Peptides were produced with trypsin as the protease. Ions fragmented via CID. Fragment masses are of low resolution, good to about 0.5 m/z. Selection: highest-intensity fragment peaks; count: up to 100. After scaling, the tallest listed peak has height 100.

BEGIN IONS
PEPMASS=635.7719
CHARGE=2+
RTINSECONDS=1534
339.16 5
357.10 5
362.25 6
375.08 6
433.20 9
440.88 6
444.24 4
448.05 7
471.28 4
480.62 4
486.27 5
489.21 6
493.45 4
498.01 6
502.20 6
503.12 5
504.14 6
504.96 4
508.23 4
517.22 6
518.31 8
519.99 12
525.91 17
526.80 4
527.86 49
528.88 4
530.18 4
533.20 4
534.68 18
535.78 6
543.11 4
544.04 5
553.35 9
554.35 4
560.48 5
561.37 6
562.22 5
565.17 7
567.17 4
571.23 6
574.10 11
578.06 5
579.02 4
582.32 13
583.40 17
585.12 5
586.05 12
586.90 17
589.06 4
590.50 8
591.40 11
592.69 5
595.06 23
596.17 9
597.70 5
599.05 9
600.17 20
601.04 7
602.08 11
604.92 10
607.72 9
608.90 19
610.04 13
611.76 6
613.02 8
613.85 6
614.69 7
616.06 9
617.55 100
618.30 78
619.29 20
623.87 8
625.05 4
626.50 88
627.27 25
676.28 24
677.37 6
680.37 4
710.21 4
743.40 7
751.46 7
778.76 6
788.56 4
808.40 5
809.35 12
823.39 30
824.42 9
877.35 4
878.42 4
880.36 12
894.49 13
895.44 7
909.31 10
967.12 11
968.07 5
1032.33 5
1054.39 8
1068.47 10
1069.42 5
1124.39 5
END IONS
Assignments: 362.25 is y4 | 433.20 is y5 | 561.37 is y6 | 676.28 is y7 | 823.39 is y8 | 894.49 is y9 | 1054.39 is y10 | 527.86 is y10^2 | 595.06 is b5 | 710.21 is b6 | 909.31 is b8 | 1124.39 is b11 | 877.35 is y9-NH3 | 567.17 is a5 | 626.50 is prec-H2O^2 | 596.17 is b5 isotope | 677.37 is y7 isotope | 824.42 is y8 isotope | 895.44 is y9 isotope
Hits: {"TDC(cam)AFDQAGTGK": "99%"}
Formula: C51H79N15O21S | Calculated mass: 1269.5296 Da | Share of listed intensity explained: 28% | Cleavages seen: 8 of 11 | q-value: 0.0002 | Neutral mass: 1269.529 Da